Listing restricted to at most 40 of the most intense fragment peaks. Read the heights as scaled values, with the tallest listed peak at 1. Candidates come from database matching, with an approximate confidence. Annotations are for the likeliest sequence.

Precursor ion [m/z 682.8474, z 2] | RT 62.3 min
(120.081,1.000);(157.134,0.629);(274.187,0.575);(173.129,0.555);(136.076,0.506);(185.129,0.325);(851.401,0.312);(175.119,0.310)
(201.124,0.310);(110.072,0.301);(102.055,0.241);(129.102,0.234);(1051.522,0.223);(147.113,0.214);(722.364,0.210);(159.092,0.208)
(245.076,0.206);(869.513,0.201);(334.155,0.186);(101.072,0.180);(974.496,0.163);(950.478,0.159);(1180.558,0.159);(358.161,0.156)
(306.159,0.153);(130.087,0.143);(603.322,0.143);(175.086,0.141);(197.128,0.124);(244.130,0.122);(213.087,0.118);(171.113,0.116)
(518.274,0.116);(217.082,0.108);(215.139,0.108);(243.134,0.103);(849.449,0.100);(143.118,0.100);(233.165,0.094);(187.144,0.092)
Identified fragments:
mz,ion
175.12,y1 +R
274.19,y2 +V
722.36,y5 +WFD
851.40,y6 +E
950.48,y7 +V
1051.52,y8 +T
1180.56,y9 +E
185.13,b2 +AL
518.27,y4-H2O
157.13,a2
173.13,int TV-CO
201.12,int TV
215.14,int LE-CO
243.13,int LE
306.16,int WF-CO
334.16,int WF
102.06,immonium E
120.08,immonium F
159.09,immonium W
Ranking:
  ALETVEWFDVR	confident, 99%
Chemical formula: C63H93N15O19 | Precursor mass error: +2.2 ppm | Explained intensity: 62% | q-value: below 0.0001 | Measured neutral mass: 1363.680 Da | Residues whose order the peaks leave open: A1-L2, W7-D9

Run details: Apparently 1 µg total protein injected on a Q Exactive with a 12 cm column at room temperature; acetic acid may have been used in extraction. The proteins underwent trypsin digestion. Fragmentation method: HCD.